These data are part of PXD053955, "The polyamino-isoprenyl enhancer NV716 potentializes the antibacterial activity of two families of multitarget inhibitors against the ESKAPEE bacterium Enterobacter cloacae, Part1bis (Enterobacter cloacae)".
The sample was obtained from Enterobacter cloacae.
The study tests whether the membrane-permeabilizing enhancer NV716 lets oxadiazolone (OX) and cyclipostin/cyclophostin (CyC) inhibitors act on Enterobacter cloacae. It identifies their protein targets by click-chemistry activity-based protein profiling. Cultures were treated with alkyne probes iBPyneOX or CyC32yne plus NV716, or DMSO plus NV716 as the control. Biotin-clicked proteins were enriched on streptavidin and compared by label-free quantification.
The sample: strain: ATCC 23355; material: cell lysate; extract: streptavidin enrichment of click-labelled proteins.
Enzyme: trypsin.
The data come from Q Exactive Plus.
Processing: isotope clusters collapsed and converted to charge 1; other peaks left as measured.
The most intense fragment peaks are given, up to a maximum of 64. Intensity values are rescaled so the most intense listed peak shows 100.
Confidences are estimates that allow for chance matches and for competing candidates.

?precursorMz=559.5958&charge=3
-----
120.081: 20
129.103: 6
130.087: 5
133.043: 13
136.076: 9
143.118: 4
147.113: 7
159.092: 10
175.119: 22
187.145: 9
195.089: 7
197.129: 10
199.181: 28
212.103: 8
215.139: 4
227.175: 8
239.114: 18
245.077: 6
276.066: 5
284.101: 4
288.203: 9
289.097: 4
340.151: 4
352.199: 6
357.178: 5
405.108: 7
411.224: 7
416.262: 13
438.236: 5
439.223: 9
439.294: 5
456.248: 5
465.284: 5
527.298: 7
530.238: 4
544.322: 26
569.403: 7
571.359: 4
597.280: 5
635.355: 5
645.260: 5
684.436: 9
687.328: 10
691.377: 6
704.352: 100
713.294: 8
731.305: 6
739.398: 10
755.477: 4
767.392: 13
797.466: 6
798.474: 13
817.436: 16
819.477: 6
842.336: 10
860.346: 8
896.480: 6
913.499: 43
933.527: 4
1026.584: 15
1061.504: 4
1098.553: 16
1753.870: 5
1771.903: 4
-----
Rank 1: QLDVC[Carbamidomethyl]DEIC[Carbamidomethyl]QQIR (99%)
Modifications: carbamidomethylation on C5 and carbamidomethylation on C9
Calculated mass: 1675.7658 Da
Error: -0.1 ppm
Share of listed intensity explained: 46%
Cleavages seen: 10 of 12
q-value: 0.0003
Order not shown by the fragments: Q1-D3
Matched peaks:
175.12  y1
288.20  y2
416.26  y3
544.32  y4
704.35  y5
817.44  y6
1061.50  y8
357.18  b3
456.25  b4
731.31  b6
860.35  b7
527.30  y4-NH3
687.33  y5-NH3
340.15  b3-NH3
438.24  b4-H2O
439.22  b4-NH3
713.29  b6-H2O
842.34  b7-H2O
245.08  int(DE)
276.07  int(C[Carbamidomethyl]D)
289.10  int(C[Carbamidomethyl]Q)
405.11  int(C[Carbamidomethyl]DE)
530.24  int(IC[Carbamidomethyl]QQ)
133.04  Imm-C(cam)